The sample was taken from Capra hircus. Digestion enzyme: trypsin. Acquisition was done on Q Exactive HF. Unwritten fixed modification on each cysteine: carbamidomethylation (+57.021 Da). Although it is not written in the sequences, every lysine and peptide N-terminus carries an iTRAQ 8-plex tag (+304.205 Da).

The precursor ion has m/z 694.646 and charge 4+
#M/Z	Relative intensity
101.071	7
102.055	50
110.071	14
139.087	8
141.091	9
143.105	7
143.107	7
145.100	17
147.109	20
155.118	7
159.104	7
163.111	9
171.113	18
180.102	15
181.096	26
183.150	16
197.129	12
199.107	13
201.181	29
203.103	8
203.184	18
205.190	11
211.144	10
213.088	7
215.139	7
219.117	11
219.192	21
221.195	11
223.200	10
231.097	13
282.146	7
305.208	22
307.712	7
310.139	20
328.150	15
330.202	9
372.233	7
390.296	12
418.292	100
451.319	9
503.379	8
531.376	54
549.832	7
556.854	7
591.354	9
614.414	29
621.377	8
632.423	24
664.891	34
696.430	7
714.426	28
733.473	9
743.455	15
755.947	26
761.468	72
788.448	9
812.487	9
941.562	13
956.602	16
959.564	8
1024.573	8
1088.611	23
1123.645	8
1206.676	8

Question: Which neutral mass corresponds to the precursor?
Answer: Multiplying (m/z − 1.00728) by 4 gives a neutral mass of 2774.555 Da.

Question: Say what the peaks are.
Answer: y3+ at 330.20, y6+ at 956.60, y7++ at 556.85, y8++ at 621.38, y9++ at 664.89, y10++ at 714.43, b1+ at 418.29, b2+ at 531.38, b3+ at 632.42, b4+ at 761.47, b6+ at 959.56, b7+ at 1088.61, y1-H2O+ at 102.06, y2-H2O+ at 215.14, b3-H2O+ at 614.41, b4-H2O+ at 743.46, b6-H2O+ at 941.56, a1+ at 390.30, a2+ at 503.38, a4+ at 733.47, internal PT-CO at 171.11, internal PT-H2O at 181.10, internal PL-CO at 183.15, internal PT at 199.11, internal TE-CO at 203.10, internal PL at 211.14, internal TE-H2O at 213.09, internal TE at 231.10, internal TEP-H2O at 310.14, internal TEP at 328.15, intact tag at 305.21

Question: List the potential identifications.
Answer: LITEPTEIM[Oxidation]VSERPPKPLT
Estimated probability: 0.99

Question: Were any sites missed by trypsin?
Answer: Zero missed sites.

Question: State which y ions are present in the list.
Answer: y3, y6, y7, y8, y9 and y10.